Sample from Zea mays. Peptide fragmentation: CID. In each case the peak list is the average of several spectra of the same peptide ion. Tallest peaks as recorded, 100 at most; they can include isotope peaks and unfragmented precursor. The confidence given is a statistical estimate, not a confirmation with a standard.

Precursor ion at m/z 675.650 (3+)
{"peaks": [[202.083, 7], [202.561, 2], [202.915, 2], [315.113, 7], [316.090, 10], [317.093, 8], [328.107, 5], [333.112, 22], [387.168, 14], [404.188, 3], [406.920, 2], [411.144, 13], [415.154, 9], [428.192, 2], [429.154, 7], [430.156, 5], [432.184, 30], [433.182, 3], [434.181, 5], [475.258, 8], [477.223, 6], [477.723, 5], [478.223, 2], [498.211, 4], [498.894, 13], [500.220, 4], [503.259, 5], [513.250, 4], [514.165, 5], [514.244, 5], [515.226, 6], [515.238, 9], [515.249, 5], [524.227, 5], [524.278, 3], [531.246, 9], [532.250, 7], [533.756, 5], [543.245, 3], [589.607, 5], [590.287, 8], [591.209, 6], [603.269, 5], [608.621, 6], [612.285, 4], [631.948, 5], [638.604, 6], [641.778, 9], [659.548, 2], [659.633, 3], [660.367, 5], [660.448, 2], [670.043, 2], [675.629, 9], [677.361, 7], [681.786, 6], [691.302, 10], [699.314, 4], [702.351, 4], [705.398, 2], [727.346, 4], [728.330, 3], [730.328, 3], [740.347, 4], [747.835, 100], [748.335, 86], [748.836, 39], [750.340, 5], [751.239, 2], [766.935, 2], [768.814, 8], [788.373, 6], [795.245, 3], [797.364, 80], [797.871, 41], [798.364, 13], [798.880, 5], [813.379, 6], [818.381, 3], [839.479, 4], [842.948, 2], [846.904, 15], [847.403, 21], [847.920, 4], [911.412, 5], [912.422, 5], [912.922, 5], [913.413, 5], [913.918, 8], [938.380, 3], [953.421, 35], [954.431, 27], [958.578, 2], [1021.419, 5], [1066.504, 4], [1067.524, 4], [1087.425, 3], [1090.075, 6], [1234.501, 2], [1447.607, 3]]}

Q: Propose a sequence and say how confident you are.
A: SNMVVPDDTIPEHDAQTR
Probability correct: 0.99

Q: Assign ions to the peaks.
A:
m/z 202.083: b2+
m/z 315.113: b3-H2O+
m/z 316.090: b3-NH3+
m/z 328.107: int PDD
m/z 333.112: b3+
m/z 404.188: a4+
m/z 415.154: b4-NH3+
m/z 429.154: int PDDT
m/z 432.184: b4+
m/z 433.182: b4+ 13C
m/z 475.258: y4+
m/z 477.223: y8++
m/z 477.723: y8++ 13C
m/z 478.223: y8++ 13C2
m/z 503.259: a5+
m/z 513.250: b5-H2O+
m/z 514.244: b5-NH3+
m/z 531.246: b5+
m/z 533.756: y9++
m/z 590.287: y5+
m/z 608.621: y16+++
m/z 641.778: y11++
m/z 699.314: y12++
m/z 727.346: y6+
m/z 747.835: y13++
m/z 748.335: y13++ 13C
m/z 748.836: y13++ 13C2
m/z 788.373: y14-H2O++
m/z 797.364: y14++
m/z 797.871: y14++ 13C
m/z 798.364: y14++ 13C2
m/z 798.880: y14++ 13C3
m/z 846.904: y15++
m/z 847.403: y15++ 13C
m/z 912.422: y16++
m/z 912.922: y16++ 13C
m/z 913.413: y16++ 13C2
m/z 913.918: y16++ 13C3
m/z 953.421: y8+
m/z 954.431: y8+ 13C
m/z 1066.504: y9+
m/z 1067.524: y9+ 13C